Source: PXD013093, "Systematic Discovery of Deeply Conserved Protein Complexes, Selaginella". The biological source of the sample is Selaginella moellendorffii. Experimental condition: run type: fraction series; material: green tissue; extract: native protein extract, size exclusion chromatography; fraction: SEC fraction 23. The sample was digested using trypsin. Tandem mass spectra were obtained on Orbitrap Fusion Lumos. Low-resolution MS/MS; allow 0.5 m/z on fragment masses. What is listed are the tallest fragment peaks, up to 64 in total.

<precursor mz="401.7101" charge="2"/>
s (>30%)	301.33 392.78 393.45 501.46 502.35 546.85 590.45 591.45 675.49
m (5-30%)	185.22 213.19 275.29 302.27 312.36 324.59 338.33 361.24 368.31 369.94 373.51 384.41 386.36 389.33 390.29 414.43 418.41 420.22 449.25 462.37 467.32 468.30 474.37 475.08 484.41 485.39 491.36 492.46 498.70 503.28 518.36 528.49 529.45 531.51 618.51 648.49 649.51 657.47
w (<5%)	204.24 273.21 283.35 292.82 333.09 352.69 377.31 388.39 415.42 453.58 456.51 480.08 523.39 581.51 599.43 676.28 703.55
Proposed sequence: GPM[Oxidation]SLPGK, 99%
Mass error: +0.2 ppm
Explained intensity: 29%
Observed mass: 801.406 Da
Ion assignments: 204.24 [y2], 283.35 [y3-H2O], 301.33 [y3], 302.27 [b3], 361.24 [a4], 373.51 [y7 2+], 389.33 [b4], 392.78 [precursor-H2O 2+], 414.43 [y4], 474.37 [a5], 484.41 [y5-NH3 or b5-H2O], 501.46 [y5], 599.43 [b6], 648.49 [y6], 649.51 [y6 M+1]